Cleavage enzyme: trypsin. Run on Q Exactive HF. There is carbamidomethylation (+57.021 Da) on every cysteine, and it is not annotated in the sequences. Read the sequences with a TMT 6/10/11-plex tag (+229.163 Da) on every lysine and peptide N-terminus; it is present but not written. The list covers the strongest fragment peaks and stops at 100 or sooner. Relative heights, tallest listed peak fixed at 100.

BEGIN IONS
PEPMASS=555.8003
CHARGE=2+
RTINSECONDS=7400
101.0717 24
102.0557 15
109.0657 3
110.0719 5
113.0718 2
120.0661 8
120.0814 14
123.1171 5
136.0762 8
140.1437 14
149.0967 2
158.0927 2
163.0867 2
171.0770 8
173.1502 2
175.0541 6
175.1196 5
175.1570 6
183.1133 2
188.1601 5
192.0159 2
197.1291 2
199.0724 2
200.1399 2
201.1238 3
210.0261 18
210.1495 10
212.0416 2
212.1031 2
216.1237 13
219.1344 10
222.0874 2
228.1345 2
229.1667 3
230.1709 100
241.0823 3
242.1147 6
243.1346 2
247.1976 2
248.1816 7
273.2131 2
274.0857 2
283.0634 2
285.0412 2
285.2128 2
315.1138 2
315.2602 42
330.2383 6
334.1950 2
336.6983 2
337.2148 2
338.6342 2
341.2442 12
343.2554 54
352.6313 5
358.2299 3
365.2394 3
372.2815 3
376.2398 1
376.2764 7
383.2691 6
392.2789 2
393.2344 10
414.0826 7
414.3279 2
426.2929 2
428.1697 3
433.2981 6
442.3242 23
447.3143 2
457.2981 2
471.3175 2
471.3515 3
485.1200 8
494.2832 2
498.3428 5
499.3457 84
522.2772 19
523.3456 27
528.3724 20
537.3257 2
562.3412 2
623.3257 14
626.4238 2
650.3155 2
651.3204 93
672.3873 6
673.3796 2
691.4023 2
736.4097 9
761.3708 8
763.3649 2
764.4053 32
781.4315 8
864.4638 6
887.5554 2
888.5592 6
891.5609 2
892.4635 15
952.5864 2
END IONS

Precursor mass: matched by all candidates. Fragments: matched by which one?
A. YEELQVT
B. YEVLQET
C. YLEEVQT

YEELQVT (A).

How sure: probable
Interpreted peaks: imm(Q) (101.0717), y1-H2O (102.0557), y1 (120.0661), imm(Y) (136.0762), y2-H2O (201.1238), y2 (219.1344), cleaved tag (230.1709), a1 (365.2394), b1 (393.2344), a2 (494.2832), b2 (522.2772), a3 (623.3257), b3 (651.3204), a4 (736.4097), b4 (764.4053), a5 (864.4638), b5 (892.4635)